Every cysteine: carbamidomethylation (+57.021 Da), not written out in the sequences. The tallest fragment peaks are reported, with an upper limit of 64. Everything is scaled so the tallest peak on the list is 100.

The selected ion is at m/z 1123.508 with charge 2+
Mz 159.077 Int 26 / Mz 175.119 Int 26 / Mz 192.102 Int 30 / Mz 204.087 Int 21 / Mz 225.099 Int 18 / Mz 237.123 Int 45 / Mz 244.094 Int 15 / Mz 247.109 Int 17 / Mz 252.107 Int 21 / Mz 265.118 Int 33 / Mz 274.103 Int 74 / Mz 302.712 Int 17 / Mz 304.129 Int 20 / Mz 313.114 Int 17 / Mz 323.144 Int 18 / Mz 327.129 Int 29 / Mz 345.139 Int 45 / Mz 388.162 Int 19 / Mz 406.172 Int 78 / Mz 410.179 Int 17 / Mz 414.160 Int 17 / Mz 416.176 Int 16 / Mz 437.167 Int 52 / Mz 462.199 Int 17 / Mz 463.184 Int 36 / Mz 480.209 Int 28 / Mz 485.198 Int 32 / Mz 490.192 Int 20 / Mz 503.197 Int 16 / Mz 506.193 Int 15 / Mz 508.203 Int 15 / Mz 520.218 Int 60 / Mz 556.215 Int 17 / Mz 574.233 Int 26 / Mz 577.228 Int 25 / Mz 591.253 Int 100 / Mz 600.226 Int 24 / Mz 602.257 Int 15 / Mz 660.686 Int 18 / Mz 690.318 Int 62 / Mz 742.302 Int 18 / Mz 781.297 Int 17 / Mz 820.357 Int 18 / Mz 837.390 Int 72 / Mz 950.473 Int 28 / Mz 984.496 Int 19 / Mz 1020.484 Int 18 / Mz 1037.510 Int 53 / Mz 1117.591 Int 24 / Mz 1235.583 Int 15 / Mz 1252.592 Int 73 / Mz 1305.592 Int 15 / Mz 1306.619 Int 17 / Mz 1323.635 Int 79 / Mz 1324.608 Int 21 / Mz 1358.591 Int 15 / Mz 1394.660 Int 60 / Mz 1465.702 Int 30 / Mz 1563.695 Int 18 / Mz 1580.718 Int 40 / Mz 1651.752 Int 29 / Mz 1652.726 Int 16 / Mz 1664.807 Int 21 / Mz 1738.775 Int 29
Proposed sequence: YTGDASADAAASQSLFVANHSY (99%)
Calculated mass: 2244.9924 Da
Intensity explained: 74%
Taxon: Caenorhabditis elegans
Observed mass: 2245.001 Da
Ion assignments: int TG = 159.077; int HS = 225.099; a2 = 237.123; int GDA = 244.094; b2-H2O = 247.109; int NH = 252.107; b2 = 265.118; int TGD = 274.103; b3-H2O = 304.129; int ANH = 323.144; int TGDA = 345.139; y3-H2O = 388.162; y3 = 406.172; int ANHS = 410.179; b4 = 437.167; a5 = 480.209; b5-H2O = 490.192; b5 = 508.203; y4 = 520.218; y5-NH3 = 574.233; b6-H2O = 577.228; y5 = 591.253; y6 = 690.318; b8 = 781.297; y7-NH3 = 820.357; y7 = 837.390; y8 = 950.473; y9-NH3 = 1020.484; y9 = 1037.510; y11-NH3 = 1235.583; y11 = 1252.592; y12-NH3 = 1306.619; y12 = 1323.635; y13 = 1394.660; y14 = 1465.702; y15-NH3 = 1563.695; y15 = 1580.718; y16 = 1651.752; y17 = 1738.775

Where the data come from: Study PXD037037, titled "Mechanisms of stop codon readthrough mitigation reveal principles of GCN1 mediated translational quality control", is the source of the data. Organisms in this study: Caenorhabditis elegans and Homo sapiens. Enzyme used for proteolysis: trypsin. The spectra come from Q Exactive HF, and fragmentation was by HCD.